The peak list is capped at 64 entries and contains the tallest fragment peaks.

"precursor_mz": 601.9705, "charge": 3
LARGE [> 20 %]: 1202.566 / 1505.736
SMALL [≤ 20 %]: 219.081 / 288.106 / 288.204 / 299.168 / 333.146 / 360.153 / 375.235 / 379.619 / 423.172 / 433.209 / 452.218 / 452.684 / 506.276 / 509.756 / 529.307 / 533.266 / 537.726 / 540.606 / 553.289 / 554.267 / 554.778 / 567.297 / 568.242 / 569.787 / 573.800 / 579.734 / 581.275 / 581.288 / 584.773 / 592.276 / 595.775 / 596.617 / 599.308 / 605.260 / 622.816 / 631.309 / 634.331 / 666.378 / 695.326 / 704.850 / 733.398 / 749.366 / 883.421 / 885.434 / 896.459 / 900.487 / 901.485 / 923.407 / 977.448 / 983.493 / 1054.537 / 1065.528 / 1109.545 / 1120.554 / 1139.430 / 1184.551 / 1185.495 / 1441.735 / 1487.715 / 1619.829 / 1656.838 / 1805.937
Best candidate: NAIPFDTGSPM[Oxidation]KPSGIR
Chance of being right: 90%
Modified residues: oxidation on M11
Elemental formula: C78H126N22O25S
Monoisotopic mass: 1802.8985 Da
Protein: Serine hydroxymethyltransferase (glyA, B2UM06)
Neutral mass: 1802.890 Da
Stretches of unproven order: N1-I3, T7-S9, P10-K12, P13-G15, I16-R17
Peak assignments:
ion	m/z
y2	288.204
b3	299.168
int(PFD)	360.153
y5	529.307
y11²⁺	573.800
y12-CH4SO²⁺	599.308
y12²⁺	631.309
y13²⁺	704.850
y8	901.485
y14-CH4SO	1441.735
y14-H2O	1487.715
y14	1505.736
Looks chimeric with: M[Oxidation]ASYVQMSIR [z=2] - b2 219.081, y3 375.235, y4 506.276, b5 568.242, y5 634.331, y6 733.398, y7 896.459, y8 983.493, y9 1054.537

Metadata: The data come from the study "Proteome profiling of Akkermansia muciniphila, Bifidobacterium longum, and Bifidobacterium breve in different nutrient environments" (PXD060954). This sample is of Akkermansia muciniphila ATCC BAA-835 origin. The sample: strain: ATCC BAA-835; treatment: monoculture; medium: BHI base medium; material: cell pellet; time: 24 h. Digestion was done with trypsin. Analysis was carried out on timsTOF Pro.